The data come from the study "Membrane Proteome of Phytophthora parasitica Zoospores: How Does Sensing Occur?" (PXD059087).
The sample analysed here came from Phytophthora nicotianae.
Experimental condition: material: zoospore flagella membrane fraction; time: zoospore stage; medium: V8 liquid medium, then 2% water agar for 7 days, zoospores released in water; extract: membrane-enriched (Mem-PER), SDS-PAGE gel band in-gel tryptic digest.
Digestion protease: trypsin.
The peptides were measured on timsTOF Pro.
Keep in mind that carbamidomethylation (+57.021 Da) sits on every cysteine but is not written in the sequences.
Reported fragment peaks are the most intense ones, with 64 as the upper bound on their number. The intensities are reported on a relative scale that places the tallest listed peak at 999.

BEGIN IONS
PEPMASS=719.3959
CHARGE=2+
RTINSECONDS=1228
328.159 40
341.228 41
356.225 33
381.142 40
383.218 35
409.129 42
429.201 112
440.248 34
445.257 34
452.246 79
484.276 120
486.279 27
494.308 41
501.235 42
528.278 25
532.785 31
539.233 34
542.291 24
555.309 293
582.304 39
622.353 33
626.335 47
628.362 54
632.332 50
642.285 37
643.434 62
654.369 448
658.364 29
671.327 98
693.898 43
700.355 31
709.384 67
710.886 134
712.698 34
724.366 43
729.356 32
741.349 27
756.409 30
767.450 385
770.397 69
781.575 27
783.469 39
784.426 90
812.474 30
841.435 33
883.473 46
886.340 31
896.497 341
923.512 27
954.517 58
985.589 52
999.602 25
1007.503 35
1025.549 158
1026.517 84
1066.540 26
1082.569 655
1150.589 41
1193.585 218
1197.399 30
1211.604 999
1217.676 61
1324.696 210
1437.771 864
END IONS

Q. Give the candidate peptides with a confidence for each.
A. LLEGEELVATHAR
Estimated confidence: firm, 99%

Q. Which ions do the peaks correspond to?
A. 383.218 y3+ | 555.309 y5+ | 654.369 y6+ | 767.450 y7+ | 896.497 y8+ | 1025.549 y9+ | 1082.569 y10+ | 1211.604 y11+ | 1324.696 y12+ | 356.225 b3+ | 542.291 b5+ | 671.327 b6+ | 883.473 b8+ | 954.517 b9+ | 632.332 b12++ | 532.785 y10-H2O++ | 1193.585 y11-H2O+ | 710.886 precursor-NH3++ | 1437.771 precursor+ | 429.201 LEGE internal